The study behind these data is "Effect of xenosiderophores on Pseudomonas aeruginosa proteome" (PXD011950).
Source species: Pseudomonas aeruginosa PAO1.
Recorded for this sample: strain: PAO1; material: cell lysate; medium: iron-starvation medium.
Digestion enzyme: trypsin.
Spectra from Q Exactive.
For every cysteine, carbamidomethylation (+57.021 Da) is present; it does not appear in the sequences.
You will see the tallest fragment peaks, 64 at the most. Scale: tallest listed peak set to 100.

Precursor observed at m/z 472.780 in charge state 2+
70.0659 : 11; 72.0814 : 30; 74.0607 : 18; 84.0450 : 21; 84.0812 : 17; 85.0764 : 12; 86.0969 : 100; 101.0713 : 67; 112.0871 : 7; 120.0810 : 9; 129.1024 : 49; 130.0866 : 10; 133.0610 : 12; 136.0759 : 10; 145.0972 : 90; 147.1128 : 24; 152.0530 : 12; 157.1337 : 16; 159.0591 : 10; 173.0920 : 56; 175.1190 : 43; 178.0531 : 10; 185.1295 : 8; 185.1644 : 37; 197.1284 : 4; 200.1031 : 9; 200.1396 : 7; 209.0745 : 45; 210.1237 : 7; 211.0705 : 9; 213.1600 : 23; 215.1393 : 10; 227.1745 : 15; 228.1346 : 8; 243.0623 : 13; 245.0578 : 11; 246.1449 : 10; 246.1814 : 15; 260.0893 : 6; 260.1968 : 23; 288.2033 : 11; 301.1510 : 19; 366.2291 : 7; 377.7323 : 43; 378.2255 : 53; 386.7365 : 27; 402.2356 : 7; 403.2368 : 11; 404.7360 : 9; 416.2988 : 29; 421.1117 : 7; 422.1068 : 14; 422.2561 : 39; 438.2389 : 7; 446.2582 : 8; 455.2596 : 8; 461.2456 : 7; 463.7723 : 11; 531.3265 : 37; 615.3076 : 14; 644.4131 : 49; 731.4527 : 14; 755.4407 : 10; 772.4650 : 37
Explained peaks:
y1	175.1190
y2	288.2033
y3	416.2988
y4	531.3265
y5	644.4131
y6	772.4650
y6++	386.7365
y7++	422.2561
b2	173.0920
b3	301.1510
y6-NH3	755.4407
y6-H2O++	377.7323
y6-NH3++	378.2255
a1	74.0607
a2	145.0972
p-H2O++	463.7723
int. AQ	200.1031
imm. Q-NH3	84.0450
imm. K-NH3	84.0812
imm. L/I	86.0969
imm. Q	101.0713
imm. R-NH3	112.0871
ID: TAQLDKLR
P(correct): 99%
Also possible: none
Theoretical neutral mass: 943.5451 Da; Intensity explained: 58%; Bonds covered: 7 of 7; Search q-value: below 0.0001; Source protein: Lipotoxon F, LptF (lptF, Q9HXU8); Location: 118-125; Neutral mass: 943.545 Da; Stretches of unproven order: none